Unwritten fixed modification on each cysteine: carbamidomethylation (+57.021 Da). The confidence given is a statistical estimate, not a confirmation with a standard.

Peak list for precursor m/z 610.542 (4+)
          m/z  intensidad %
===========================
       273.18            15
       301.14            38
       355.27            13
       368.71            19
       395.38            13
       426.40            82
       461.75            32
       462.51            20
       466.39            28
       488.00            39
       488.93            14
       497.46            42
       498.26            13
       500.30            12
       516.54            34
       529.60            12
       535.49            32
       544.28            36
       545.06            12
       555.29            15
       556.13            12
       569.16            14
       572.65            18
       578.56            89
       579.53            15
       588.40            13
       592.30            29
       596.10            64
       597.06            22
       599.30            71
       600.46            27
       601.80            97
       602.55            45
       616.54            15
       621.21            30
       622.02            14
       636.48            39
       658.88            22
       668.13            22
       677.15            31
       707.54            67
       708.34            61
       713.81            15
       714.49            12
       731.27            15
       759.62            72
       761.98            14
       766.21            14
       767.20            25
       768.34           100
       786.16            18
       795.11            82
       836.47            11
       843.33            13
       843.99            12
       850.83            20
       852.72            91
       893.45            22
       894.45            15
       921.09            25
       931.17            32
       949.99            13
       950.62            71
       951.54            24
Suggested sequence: HYQAVHDAGNDSGHGGEAGLALTR[Label:13C(6)]
Assignment confidence: 0.99
Mods: a heavy SILAC label on R24; Protein match: Early endosome antigen 1 (Eea1, Q8BL66); Species: Mus musculus; Precursor neutral mass: 2438.139 Da; Residues whose order the peaks leave open: Q3-A4, G9-D11, S12-G13, L22-R24
Labelled peaks:
273.18  a2
301.14  b2
368.71  b6(2+)
395.38  y3
426.40  b7(2+)
461.75  b8(2+)
466.39  y4
497.46  b14(3+)
500.30  b4
516.54  b15(3+)
535.49  b16(3+)
578.56  b17(3+)
599.30  b5
600.46  b5 M+1
616.54  y13(2+)
621.21  b19(3+)
636.48  y6
677.15  b13(2+)
707.54  y7
759.62  y16(2+)
768.34  y23(3+)
795.11  y17(2+)
836.47  y8
852.72  y18(2+)
893.45  y9 or b18-H2O(2+)
921.09  y19(2+)
931.17  b19(2+)
950.62  y10
951.54  y10 M+1

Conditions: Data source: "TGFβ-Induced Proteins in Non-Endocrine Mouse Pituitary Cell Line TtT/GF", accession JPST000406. Species sampled: Mus musculus. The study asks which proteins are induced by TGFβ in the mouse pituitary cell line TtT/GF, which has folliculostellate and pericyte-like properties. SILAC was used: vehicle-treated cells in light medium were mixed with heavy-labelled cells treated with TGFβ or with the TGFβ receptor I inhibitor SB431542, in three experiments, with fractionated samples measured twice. Conditions of this sample: strain: TtT/GF; material: cultured cells; silac mix: vehicle (light) and TGFβ (heavy); fraction: fraction 11. Protease used: trypsin. Acquisition instrument: LTQ Orbitrap. MS2 resolution: low (0.5 m/z tolerance).